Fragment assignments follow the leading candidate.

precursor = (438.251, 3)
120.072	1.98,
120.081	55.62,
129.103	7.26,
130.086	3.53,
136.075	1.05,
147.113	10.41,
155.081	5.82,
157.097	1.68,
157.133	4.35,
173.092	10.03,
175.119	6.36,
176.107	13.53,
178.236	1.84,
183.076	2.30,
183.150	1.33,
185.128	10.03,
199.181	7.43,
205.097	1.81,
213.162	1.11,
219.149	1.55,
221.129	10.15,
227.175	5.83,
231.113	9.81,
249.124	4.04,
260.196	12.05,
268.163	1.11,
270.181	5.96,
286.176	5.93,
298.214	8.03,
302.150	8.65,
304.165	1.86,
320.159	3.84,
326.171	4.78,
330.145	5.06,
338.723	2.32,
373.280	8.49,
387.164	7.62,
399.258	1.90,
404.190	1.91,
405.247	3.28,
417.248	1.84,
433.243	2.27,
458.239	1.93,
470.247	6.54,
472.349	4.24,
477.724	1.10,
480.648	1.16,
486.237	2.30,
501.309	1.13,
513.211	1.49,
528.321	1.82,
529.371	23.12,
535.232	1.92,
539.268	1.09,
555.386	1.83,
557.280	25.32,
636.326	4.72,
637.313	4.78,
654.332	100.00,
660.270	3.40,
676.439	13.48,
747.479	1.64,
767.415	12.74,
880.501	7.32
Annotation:
654.33: y6
120.08: imm F
557.28: y5
767.42: y7
221.13: a2
173.09: int(TA)
185.13: int(AL)
231.11: b2-H2O
302.15: b3-H2O
298.21: int(ALL)
199.18: int(LL-CO)
880.50: y8
470.25: y4
175.12: y1
286.18: int(TAL)
227.18: int(LL)
155.08: int(TA-H2O)
636.33: y6-H2O
157.13: int(AL-CO)
249.12: b2
320.16: b3
405.25: a4
433.24: b4
399.26: int(TALL)
528.32: b5-H2O
268.16: int(TAL-H2O)
539.27: y5-H2O
Rank 1: FTALLLPSGTHR
ID confidence: confident, 99%
Formula: C60H97N17O16 | Calculated monoisotopic mass: 1311.7299 Da | Matched intensity: 66% | Measured neutral mass: 1311.731 Da | Residues whose order the peaks leave open: F1-T2, G9-H11

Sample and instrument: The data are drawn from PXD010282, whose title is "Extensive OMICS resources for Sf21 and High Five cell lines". The study's record names Spodoptera frugiperda and Trichoplusia ni. Recorded for this sample: strain: High Five; material: cells; extract: tryptic peptides, high pH reversed-phase prefractionated; method: MaxQuant Andromeda peak list, HCD FTMS. Proteolysis: trypsin. The peak lists were processed by MaxQuant, which moves fragments of known charge to their 1+ m/z.